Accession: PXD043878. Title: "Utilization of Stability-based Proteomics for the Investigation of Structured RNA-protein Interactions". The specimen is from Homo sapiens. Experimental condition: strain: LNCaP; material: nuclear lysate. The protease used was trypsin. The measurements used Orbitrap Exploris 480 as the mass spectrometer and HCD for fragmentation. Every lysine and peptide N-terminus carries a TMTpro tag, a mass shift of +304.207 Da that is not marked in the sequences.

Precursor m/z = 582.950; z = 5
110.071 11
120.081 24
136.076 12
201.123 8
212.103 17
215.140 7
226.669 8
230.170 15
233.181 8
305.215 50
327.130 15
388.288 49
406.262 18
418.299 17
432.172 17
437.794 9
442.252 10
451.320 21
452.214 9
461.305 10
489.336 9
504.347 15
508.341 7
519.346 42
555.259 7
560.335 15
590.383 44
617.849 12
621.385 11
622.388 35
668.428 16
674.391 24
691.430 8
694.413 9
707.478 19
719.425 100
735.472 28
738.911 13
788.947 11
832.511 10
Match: TLAEIAKVELDNMPLRGK
Match probability: 0.99
Could also be: nothing close
Calculated mass: 2909.7194 Da
Matched intensity: 52%
From protein: Non-POU domain-containing octamer-binding protein (NONO, Q15233)
Measured neutral mass: 2909.714 Da
Fragment ions: 719.425 (b4) | 305.215 (intact tag) | 590.383 (b3) | 519.346 (b2) | 674.391 (y9^2) | 451.320 (y1) | 406.262 (b1) | 668.428 (b7^2) | 504.347 (AK internal) | 560.335 (y7^2) | 738.911 (y10^2) | 617.849 (y8^2) | 832.511 (b5) | 437.794 (y5^2) | 691.430 (a4) | 508.341 (y2)